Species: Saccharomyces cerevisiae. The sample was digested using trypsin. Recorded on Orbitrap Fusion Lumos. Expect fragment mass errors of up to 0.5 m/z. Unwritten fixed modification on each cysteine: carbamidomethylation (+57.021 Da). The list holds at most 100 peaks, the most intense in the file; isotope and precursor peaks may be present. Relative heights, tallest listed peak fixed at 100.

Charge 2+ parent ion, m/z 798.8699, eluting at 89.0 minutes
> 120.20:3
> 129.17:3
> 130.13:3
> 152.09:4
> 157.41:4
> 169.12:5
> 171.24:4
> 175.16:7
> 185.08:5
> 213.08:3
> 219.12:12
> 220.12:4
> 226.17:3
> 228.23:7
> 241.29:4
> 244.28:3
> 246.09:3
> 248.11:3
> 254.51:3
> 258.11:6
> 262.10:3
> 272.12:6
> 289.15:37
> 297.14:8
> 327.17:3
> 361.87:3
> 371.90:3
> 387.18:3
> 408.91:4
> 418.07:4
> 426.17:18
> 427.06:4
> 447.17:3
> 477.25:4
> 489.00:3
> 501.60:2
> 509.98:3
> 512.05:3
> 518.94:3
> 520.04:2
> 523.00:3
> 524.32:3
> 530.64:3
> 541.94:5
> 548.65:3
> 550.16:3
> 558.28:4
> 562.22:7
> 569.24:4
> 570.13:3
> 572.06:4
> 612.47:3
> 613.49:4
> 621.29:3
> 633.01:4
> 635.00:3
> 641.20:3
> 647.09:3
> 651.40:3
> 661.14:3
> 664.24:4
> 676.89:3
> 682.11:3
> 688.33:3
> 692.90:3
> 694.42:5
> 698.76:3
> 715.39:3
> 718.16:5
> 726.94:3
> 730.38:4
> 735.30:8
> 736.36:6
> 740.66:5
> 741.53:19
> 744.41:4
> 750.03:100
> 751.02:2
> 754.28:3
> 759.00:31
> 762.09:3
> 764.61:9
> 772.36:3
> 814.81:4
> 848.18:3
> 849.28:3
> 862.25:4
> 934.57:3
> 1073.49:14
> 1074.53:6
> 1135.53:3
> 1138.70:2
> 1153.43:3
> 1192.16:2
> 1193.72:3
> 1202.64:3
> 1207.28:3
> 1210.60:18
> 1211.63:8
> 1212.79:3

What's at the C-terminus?
Arginine (R)

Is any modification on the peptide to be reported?
Yes, it has phosphorylation on S3.

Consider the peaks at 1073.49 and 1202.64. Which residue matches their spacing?
Difference 129.15, in line with glutamate (E) (residue mass 129.04).

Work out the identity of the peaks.
129.17 → a(1)
175.16 → y(1)
228.23 → b(2)
272.12 → y(2)-NH3
289.15 → y(2)
297.14 → b(3)-H3PO4
387.18 → y(3)-NH3
426.17 → b(4)-H3PO4
427.06 → b(4)-H3PO4 13C
651.40 → b(6)-H3PO4
735.30 → y(6)
750.03 → precursor-H3PO4^2+
1073.49 → y(9)
1074.53 → y(9) 13C
1202.64 → y(10)
1210.60 → b(11)-H3PO4
1211.63 → b(11)-H3PO4 13C

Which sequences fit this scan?
RAS(ph)EPQLPSFDNR
Match confidence: 99%

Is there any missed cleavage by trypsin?
The peptide has 1, after R1.